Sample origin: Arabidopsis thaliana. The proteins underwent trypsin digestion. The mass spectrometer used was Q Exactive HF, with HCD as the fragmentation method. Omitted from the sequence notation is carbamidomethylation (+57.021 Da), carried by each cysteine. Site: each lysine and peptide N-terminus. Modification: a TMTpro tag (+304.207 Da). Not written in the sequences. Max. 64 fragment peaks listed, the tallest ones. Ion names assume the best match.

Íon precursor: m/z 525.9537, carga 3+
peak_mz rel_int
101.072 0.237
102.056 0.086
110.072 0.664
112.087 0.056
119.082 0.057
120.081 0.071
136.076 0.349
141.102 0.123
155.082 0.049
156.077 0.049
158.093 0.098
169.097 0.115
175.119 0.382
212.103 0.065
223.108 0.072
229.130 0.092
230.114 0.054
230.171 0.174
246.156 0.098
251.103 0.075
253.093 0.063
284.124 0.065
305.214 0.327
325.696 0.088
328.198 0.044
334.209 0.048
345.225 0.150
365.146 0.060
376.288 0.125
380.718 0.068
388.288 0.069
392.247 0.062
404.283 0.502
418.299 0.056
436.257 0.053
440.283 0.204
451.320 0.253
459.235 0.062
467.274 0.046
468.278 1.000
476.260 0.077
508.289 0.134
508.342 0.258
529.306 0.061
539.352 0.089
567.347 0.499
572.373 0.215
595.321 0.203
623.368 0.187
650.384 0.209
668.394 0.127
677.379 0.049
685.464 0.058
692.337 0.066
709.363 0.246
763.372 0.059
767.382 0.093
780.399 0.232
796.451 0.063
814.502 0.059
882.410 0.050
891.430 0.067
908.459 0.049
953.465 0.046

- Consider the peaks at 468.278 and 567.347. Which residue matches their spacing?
  Taking the difference yields 99.069, in agreement with valine (V), residue mass 99.068.

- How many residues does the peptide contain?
  11 residues long.

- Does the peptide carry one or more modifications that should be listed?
  No, nothing to report.

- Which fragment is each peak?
  175.12 -> y1, 246.16 -> y2, 345.23 -> y3, 508.29 -> y4, 595.32 -> y5, 709.36 -> y6, 780.40 -> y7, 908.46 -> y8, 468.28 -> b1, 567.35 -> b2, 668.39 -> b3, 796.45 -> b4, 158.09 -> y1-NH3, 229.13 -> y2-NH3, 328.20 -> y3-NH3, 692.34 -> y6-NH3, 763.37 -> y7-NH3, 891.43 -> y8-NH3, 650.38 -> b3-H2O, 440.28 -> a1, 539.35 -> a2, 212.10 -> internal TQ-H2O, 223.11 -> internal SY-CO, 230.11 -> internal TQ, 251.10 -> internal SY, 365.15 -> internal NSY, 101.07 -> imm(Q), 112.09 -> imm(R-NH3), 136.08 -> imm(Y), 305.21 -> cleaved tag

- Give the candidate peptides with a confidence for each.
    YVTQANSYVAR, probability 99%

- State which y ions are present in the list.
  y1, y2, y3, y4, y5, y6, y7 and y8.

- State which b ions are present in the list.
  b1, b2, b3 and b4.

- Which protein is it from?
  AP-4 complex subunit mu (AP4M, Q9SB50), residues 440 to 450.